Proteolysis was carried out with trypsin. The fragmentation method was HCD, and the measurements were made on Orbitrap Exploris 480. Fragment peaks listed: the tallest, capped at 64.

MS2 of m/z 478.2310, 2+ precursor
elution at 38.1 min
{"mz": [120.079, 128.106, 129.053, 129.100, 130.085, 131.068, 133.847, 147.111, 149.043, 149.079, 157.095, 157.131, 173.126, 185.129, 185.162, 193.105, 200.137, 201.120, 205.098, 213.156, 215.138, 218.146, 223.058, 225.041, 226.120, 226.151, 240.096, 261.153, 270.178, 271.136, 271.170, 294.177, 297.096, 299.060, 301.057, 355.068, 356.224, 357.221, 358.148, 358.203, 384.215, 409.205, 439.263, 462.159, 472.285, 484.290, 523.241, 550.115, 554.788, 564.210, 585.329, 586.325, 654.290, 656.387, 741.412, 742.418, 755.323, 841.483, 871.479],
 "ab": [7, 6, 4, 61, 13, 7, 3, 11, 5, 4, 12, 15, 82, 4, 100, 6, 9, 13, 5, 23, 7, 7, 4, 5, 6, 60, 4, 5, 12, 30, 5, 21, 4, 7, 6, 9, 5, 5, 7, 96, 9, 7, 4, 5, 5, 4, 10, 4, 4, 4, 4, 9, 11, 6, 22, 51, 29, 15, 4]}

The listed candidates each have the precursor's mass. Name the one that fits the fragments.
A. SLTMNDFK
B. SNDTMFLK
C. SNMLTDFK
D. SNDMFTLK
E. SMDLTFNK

A, namely SLTMNDFK. b and y ions with a match: 6 for A, 1 for B, 3 for C, 1 for D and 2 for E.

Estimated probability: 0.99
Peak annotations: 120.079 immonium F, 129.100 y1-H2O, 130.085 y1-NH3, 147.111 y1, 173.126 a2, 201.120 b2, 294.177 y2, 409.205 y3, 523.241 y4, 654.290 y5, 755.323 y6
Probable co-eluting peptide: IVGVNIPKN, 2+, precursor 477.29. Ions: 213.156 b2, 261.153 y2, 270.178 b3, 358.203 y3, 585.329 y5, 741.412 y7